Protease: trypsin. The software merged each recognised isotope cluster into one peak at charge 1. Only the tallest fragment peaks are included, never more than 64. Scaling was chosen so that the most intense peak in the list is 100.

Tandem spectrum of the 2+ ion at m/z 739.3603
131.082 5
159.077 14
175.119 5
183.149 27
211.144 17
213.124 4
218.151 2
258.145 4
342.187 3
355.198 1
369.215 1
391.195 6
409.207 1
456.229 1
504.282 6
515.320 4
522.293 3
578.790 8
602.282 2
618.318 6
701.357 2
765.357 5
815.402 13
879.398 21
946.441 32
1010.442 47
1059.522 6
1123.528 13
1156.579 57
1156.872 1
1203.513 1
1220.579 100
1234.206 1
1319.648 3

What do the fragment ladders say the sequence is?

The precursor ion at m/z 739.3603 carries charge 2+, so its neutral mass is 1476.706 Da.

Take water plus a proton (19.018) as the start and read the y series from the C-terminus:
y1 175.119: +156.101 = R
y3 391.195: +216.076 = possibly D + T, or E + S
y4 504.282: +113.087 = L/I
y5 618.318: +114.036 = N
y6 765.357: +147.039 = M(+15.99)
y7 879.398: +114.041 = N
y8 1010.442: +131.044 = M
y9 1123.528: +113.086 = L/I
y10 1220.579: +97.051 = P
y11 1319.648: +99.069 = V
Delta mass, final y ion to intact peptide (MH+): 158.07 = possibly A + S, or G + T

Take a proton (1.007) as the start and read the b series from the N-terminus:
b2 159.077: +158.070 = possibly A + S, or G + T
b3 258.145: +99.068 = V
b4 355.198: +97.053 = P

Partial sequence: {158.070}VPLMNM(ox)NL{216.076}R. L is written for L/I.

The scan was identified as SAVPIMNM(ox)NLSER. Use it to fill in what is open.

158.070 Da is SA, whose residues add up to 158.069.
216.076 Da is SE, whose residues add up to 216.075.
Total: 1476.706 Da calculated, 1476.706 Da from the precursor.

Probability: 99%
Assigned peaks: 131.082 a2 | 159.077 b2 | 175.119 y1 | 183.149 int PI-CO | 211.144 int PI | 258.145 b3 | 342.187 int PIM | 355.198 b4 | 391.195 y3 | 456.229 int PIMN | 504.282 y4 | 602.282 y10-NH3++ | 618.318 y5 | 701.357 y6-CH4SO | 765.357 y6 | 815.402 y7-CH4SO | 879.398 y7 | 946.441 y8-CH4SO | 1010.442 y8 | 1059.522 y9-CH4SO | 1123.528 y9 | 1156.579 y10-CH4SO | 1220.579 y10 | 1319.648 y11